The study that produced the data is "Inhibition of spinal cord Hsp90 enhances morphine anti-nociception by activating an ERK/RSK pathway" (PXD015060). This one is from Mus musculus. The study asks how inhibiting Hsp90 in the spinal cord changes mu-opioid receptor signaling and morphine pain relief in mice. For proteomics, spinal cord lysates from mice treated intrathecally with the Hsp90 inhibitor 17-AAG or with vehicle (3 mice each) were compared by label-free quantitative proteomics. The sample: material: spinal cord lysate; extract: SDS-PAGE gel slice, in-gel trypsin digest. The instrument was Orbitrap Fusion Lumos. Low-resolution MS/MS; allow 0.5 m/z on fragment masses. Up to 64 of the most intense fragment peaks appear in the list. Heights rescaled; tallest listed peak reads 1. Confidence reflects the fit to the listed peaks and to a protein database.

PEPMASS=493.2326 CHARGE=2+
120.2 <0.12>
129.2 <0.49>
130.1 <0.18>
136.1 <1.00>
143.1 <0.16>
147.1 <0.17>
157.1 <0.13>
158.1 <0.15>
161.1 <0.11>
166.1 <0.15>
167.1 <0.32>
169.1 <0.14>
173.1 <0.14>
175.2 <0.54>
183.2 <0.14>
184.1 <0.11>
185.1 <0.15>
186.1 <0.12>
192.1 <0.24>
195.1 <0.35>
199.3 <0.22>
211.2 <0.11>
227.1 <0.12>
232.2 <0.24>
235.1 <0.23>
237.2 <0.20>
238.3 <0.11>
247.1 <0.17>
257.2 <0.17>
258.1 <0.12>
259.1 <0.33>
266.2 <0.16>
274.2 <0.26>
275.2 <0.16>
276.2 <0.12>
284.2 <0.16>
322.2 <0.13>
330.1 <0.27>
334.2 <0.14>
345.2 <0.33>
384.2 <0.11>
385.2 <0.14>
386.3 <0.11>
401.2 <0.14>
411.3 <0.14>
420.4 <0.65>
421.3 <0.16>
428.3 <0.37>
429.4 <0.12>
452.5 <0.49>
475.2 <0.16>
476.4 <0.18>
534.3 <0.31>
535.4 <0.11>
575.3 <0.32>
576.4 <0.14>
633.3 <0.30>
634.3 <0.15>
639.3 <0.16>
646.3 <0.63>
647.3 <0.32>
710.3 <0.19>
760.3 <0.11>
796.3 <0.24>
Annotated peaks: 175.2 y1+, 232.2 y2+, 345.2 y3+, 639.3 y5+, 710.3 y6+, 157.1 y1-H2O+, 158.1 y1-NH3+, 259.1 b2-NH3+, 330.1 b3-NH3+, 120.2 imm. F
Ranking:
- QM(ox)AFM(ox)LGR (prob. 0.99)
Modified residues: oxidation on M2 and oxidation on M5; Monoisotopic mass: 984.4521 Da; Precursor error: -1.5 ppm; Matched intensity: 17%; Backbone bonds with an ion: 5 of 7; Protein: 26S proteasome non-ATPase regulatory subunit 2 (Psmd2, Q8VDM4); Position in protein: 293-300; Species: Mus musculus; Neutral mass: 984.451 Da; Residues the ladder does not order: Q1-M2, F4-M5